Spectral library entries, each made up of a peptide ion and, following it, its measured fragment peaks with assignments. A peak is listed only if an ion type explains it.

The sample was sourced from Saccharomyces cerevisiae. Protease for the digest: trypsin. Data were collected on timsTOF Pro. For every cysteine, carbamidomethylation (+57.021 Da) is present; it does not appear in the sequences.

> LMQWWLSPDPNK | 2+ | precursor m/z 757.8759
{358.209, 38} y3
{373.190, 32} b3
{473.236, 7} y4
{531.271, 7} a4
{553.255, 8} y5-NH3
{559.269, 39} b4
{570.288, 56} y5
{745.347, 9} b5
{749.353, 6} p-NH3++
{770.401, 73} y7
{841.407, 9} b6-NH3
{858.424, 22} b6
{956.480, 14} y8
{957.483, 14} y8 iso1
{1270.621, 50} y10
{1514.746, 100} p
Assignment confidence: secure, 99%

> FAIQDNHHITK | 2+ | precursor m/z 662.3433
{219.115, 24} b2
{361.243, 24} y3
{488.230, 40} y8-NH3++
{496.751, 31} y8++
{580.291, 40} b10-H2O++
{588.805, 32} y10++
{653.827, 36} p-NH3++
{749.400, 100} y6
{864.433, 64} y7
Assignment confidence: secure, 99%

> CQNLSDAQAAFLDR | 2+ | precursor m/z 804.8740
{289.096, 6} b2
{290.147, 3} y2
{375.143, 6} a3
{386.115, 3} b3-NH3
{403.138, 25} b3
{403.231, 10} y3
{488.228, 10} a4
{516.221, 19} b4
{547.266, 2} y10++
{550.296, 16} y4
{603.255, 5} b5
{621.334, 10} y5
{692.370, 15} y6
{715.849, 2} y13-H2O++
{718.280, 3} b6
{772.288, 4} b7-NH3
{795.866, 2} p-H2O++
{796.359, 20} p-NH3++
{820.430, 7} y7
{891.463, 7} y8
{917.371, 4} b8
{1006.498, 5} y9
{1042.426, 2} b10-NH3
{1093.523, 20} y10
{1608.744, 100} p
Assignment confidence: secure, 99%

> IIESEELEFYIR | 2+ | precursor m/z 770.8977
{227.173, 13} b2
{288.202, 9} y2
{346.123, 10} internal ESE
{356.216, 43} b3
{443.247, 16} b4
{451.263, 30} y3
{459.207, 11} internal IESE
{544.297, 17} a5
{572.287, 10} b5
{593.295, 7} y9++
{598.332, 53} y4
{701.338, 18} b6
{705.359, 25} y11-H2O++
{714.354, 14} y11++
{727.371, 85} y5
{814.417, 9} b7
{840.458, 21} y6
{969.500, 41} y7
{1098.544, 15} y8
{1185.567, 15} y9
{1314.626, 45} y10
{1540.777, 100} p
Assignment confidence: secure, 99%